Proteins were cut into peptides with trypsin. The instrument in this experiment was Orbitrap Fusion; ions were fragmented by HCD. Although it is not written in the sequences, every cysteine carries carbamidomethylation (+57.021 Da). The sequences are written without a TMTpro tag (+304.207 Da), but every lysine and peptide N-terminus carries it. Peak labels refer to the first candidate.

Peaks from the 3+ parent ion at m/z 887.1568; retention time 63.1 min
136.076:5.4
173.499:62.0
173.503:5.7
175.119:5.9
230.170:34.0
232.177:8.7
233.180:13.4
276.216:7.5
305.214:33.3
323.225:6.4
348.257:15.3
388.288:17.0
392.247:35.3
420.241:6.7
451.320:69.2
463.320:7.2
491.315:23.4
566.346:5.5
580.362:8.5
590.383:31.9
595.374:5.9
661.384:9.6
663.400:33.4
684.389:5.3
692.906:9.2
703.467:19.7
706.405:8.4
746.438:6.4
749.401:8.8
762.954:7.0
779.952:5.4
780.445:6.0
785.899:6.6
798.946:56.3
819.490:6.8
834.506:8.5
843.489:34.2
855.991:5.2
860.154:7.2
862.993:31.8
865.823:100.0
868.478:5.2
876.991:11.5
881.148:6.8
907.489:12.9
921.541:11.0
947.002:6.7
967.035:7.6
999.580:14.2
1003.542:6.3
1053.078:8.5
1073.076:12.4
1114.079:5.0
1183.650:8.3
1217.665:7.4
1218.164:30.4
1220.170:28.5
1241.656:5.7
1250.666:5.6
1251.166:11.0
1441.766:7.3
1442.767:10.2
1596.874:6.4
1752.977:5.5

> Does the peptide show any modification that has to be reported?
Yep: oxidation on M16.

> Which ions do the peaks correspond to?
cleaved tag: 305.214
b1: 392.247
y1: 451.320
a2: 463.320
b2: 491.315
y2: 566.346
b3: 590.383
y3: 663.400
b10-NH3++: 684.389
b10++: 692.906
b4: 703.467
y4-CH4SO: 746.438
b12++: 798.946
b5: 834.506
y5-CH4SO: 843.489
prec-CH4SO+++: 865.823
b14-NH3++: 868.478
b14++: 876.991
prec-H2O+++: 881.148
y5: 907.489
b6: 921.541
y7-CH4SO: 999.580
b12: 1596.874
b14: 1752.977

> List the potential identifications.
{"SVVLMSHLGRPDGVPM[+15.9949]PDK": "secure, 99%"}

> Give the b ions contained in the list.
b1, b2, b3, b4, b5, b6, b10, b12 and b14.

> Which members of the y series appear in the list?
y1, y2, y3 and y5.

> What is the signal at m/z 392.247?
The signal at m/z 392.247 is annotated b1: the first residue (S), charge 1+.

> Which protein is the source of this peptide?
Phosphoglycerate kinase 1 (Pgk1, P16617), residues 57 to 75.